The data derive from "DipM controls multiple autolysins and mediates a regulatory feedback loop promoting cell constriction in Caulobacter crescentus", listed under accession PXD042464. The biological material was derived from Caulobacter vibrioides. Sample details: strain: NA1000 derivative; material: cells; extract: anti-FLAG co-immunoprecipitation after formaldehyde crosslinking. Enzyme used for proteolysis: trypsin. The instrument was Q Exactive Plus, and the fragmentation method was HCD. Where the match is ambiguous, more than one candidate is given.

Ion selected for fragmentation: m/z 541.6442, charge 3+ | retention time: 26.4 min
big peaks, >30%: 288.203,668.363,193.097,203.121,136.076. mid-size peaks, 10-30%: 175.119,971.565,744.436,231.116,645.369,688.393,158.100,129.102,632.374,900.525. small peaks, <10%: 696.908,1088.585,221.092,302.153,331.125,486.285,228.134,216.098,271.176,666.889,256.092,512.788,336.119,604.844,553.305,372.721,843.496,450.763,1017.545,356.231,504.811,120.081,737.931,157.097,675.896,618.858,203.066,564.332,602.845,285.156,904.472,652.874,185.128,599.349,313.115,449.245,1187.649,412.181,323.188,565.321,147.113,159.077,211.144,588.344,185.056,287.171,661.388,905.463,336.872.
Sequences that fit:
  MVAIAERPRPVDIR (0.99)
Molecular formula: C70H123N23O19S; Calculated mass: 1621.9086 Da; Explained intensity: 52%; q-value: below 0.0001; Taxon: Caulobacter vibrioides; Measured neutral mass: 1621.911 Da; Order not fixed by the main ion series: M1-V2, A5-E6, R7-R9, P10-D12
Identified fragments: 288.203 is y2, 668.363 is b12(2+), 203.121 is a2, 175.119 is y1, 231.116 is b2, 688.393 is y12-NH3(2+), 696.908 is y12(2+), 302.153 is b3, 271.176 is y2-NH3, 512.788 is b9(2+), 604.844 is y10(2+), 504.811 is y8(2+), 737.931 is y13-NH3(2+), 652.874 is y11-NH3(2+), 185.128 is internal-AI, 599.349 is y5, 661.388 is y11(2+)
Probable second peptide in the scan: GYDSAGVAGVVGGKVER [z=3] - 221.092 is b2, 336.119 is b3, 588.344 is y5, 645.369 is y6, 744.436 is y7, 900.525 is y9, 971.565 is y10